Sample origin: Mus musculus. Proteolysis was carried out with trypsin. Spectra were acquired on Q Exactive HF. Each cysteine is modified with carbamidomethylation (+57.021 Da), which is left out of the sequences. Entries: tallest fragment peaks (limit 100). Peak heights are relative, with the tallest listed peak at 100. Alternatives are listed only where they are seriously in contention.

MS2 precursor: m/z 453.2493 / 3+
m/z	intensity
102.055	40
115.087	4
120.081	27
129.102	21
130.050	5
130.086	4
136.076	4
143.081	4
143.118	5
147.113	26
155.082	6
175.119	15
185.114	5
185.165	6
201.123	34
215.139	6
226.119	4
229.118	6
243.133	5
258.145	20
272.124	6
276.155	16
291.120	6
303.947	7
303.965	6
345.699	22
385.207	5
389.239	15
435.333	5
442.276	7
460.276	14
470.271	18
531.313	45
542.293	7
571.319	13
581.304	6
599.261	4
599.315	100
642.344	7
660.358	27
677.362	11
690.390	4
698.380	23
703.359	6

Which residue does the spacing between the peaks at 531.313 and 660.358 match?
The residue mass of glutamate (E) is 129.043, which matches the gap of 129.045.

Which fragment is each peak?
a1	102.055
internal AA-28	115.087
y1-18	129.102
y1-17	130.086
internal AA	143.081
y1	147.113
internal EV-28	201.123
internal LE-28	215.139
internal EV	229.118
internal LE	243.133
y2-18	258.145
internal EAA	272.124
y2	276.155
internal EAAL	385.207
y3	389.239
a4	442.276
y4	460.276
b4	470.271
y5	531.313
a5	571.319
b5-18	581.304
b5	599.315
y6-18	642.344
y6	660.358
b6	698.380

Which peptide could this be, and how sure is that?
ERLAEVEAALEK
ID confidence: confident